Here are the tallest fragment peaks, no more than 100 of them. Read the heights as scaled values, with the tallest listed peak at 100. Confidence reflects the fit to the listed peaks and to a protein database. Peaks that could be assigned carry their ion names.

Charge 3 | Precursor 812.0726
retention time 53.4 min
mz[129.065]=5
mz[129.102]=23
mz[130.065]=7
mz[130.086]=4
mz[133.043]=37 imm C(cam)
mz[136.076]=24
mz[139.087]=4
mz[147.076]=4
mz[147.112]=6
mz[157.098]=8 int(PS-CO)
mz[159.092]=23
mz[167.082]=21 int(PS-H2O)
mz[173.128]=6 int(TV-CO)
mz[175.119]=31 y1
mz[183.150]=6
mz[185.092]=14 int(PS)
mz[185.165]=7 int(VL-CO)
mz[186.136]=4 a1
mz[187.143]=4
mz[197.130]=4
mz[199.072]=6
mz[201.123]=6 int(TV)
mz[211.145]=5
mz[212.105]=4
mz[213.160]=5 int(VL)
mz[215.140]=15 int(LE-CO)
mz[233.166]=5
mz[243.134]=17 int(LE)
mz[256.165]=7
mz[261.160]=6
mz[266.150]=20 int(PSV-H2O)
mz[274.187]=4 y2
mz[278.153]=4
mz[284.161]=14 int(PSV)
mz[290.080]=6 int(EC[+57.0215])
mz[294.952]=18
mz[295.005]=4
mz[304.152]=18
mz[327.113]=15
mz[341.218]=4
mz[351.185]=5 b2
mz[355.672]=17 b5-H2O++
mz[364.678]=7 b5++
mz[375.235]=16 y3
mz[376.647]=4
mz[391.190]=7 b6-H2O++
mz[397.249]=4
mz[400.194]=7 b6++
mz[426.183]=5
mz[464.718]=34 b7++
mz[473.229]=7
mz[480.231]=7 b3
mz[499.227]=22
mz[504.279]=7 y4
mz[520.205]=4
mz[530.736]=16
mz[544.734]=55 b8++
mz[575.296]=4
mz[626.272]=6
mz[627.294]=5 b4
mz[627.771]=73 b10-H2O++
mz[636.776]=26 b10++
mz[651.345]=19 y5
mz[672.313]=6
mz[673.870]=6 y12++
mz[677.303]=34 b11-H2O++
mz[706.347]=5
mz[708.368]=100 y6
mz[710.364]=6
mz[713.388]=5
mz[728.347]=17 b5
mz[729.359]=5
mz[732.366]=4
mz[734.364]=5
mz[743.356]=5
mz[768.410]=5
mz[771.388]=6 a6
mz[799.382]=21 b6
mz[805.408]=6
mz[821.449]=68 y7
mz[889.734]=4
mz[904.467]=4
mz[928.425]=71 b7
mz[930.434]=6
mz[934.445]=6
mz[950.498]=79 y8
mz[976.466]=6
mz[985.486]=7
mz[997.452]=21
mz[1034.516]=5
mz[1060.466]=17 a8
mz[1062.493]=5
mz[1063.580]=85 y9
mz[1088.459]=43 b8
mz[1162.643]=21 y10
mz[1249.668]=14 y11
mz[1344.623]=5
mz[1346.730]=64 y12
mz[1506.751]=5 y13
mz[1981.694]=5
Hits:
- [+57.0215]-RHEFTAEC[+57.0215]PSVLELGFETVR (uncertain, 40%)
- RH[+57.0215]EFTAEC[+57.0215]PSVLELGFETVR (outside chance, 30%)

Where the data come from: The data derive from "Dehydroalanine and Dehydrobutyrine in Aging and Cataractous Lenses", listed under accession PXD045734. The sample analysed here came from Homo sapiens. Recorded for this sample: material: lens fiber cells; extract: urea-insoluble fraction; lens region: outer nucleus. Peptides were produced with trypsin as the protease. Note that the data were acquired on Q Exactive with HCD fragmentation.